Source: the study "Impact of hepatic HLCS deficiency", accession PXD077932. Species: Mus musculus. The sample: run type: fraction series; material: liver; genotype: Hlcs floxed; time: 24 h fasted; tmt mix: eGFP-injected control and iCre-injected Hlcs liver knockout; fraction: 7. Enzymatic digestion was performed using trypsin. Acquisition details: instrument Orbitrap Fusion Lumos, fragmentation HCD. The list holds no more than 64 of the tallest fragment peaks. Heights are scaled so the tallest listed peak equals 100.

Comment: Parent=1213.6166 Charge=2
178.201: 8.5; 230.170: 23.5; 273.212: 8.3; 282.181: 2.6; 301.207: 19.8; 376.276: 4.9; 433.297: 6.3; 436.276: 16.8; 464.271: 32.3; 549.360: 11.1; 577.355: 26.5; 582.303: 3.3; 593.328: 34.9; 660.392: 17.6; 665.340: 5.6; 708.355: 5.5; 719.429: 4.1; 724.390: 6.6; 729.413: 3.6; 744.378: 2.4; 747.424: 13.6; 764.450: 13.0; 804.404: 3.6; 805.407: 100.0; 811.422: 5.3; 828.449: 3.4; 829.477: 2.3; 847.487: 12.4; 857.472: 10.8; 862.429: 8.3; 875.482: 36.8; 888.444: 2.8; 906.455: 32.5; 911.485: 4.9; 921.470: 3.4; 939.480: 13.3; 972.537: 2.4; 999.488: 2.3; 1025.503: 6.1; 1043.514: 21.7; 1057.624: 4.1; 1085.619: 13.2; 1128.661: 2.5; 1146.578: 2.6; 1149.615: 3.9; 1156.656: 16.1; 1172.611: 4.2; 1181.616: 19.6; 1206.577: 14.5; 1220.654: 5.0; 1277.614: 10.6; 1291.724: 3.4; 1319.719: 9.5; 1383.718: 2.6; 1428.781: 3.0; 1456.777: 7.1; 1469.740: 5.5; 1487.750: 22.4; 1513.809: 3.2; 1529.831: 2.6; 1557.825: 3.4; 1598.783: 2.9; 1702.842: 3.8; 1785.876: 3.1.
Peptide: (+229.16)-AYLM(+15.99)SQPLAYHTPDC(+57.02)GK(+229.16), 0.99
PTMs: a TMT 6/10/11-plex tag on the N-terminus, oxidation on M4, carbamidomethylation on C15 and a TMT 6/10/11-plex tag on K17 | Formula: C102[13C]8H170N24[15N]2O31S2 | Calculated monoisotopic mass: 2425.2176 Da | Precursor error: +0.4 ppm | Intensity explained: 85% | Protein: Betaine--homocysteine S-methyltransferase 1 (Bhmt, O35490) | Residues whose order the peaks leave open: P7-L8
Explained peaks: 230.170 = cleaved tag, 273.212 = a1, 282.181 = int PLA, 301.207 = b1, 376.276 = y1, 433.297 = y2, 436.276 = a2, 464.271 = b2, 549.360 = a3, 577.355 = b3, 582.303 = int PLAYH, 593.328 = y3, 660.392 = b4-CH4SO, 708.355 = y4, 724.390 = b4, 744.378 = y11 2+, 747.424 = b5-CH4SO, 805.407 = y5, 811.422 = b5, 875.482 = b6-CH4SO, 888.444 = y6-H2O, 906.455 = y6, 911.485 = a6, 921.470 = b6-H2O, 939.480 = b6, 972.537 = b7-CH4SO, 1025.503 = y7-H2O, 1043.514 = y7, 1085.619 = b8-CH4SO, 1149.615 = b8, 1156.656 = b9-CH4SO, 1181.616 = precursor-CH4SO 2+, 1206.577 = y8, 1220.654 = b9, 1277.614 = y9, 1319.719 = b10-CH4SO, 1383.718 = b10, 1456.777 = b11-CH4SO, 1469.740 = y11-H2O, 1487.750 = y11, 1557.825 = b12-CH4SO, 1598.783 = y12-NH3, 1702.842 = y13, 1785.876 = y14-CH4SO